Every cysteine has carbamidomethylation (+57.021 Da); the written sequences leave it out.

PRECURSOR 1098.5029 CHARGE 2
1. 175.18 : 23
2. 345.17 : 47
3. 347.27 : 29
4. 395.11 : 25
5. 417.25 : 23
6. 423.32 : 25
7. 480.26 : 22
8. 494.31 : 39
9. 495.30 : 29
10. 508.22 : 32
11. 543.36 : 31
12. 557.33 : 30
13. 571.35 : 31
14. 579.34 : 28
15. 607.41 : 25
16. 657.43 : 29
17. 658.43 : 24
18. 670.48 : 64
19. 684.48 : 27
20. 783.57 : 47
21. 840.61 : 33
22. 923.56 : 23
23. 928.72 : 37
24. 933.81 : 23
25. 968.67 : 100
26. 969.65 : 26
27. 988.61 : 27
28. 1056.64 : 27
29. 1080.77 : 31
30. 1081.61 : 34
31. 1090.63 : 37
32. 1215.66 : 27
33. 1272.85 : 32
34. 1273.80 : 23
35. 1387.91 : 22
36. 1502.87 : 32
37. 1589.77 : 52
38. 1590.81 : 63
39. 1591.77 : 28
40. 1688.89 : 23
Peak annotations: {"968.67": "y8", "1590.81": "y14 M+1", "1589.77": "y14", "345.17": "b3", "494.31": "y4", "1502.87": "y13", "1272.85": "y11", "508.22": "b4", "347.27": "y3", "657.43": "y5", "579.34": "a5", "1215.66": "y10", "969.65": "y8 M+1", "607.41": "b5", "1273.80": "y11 M+1", "1688.89": "y15", "480.26": "a4"}
Interpretation: LACYVSDDGCSPLTYFSLK [99%]
PTMs: only the fixed ones; Theoretical neutral mass: 2194.9915 Da; Precursor error: -0.1 ppm; Explained intensity: 47%; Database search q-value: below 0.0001; Measured neutral mass: 2194.991 Da

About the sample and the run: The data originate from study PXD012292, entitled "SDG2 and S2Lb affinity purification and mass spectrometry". The biological material was derived from Arabidopsis thaliana. Sample details: material: seedlings; time: 10 days old. Enzyme: trypsin. The data come from Orbitrap Fusion. Low-resolution MS/MS; allow 0.5 m/z on fragment masses.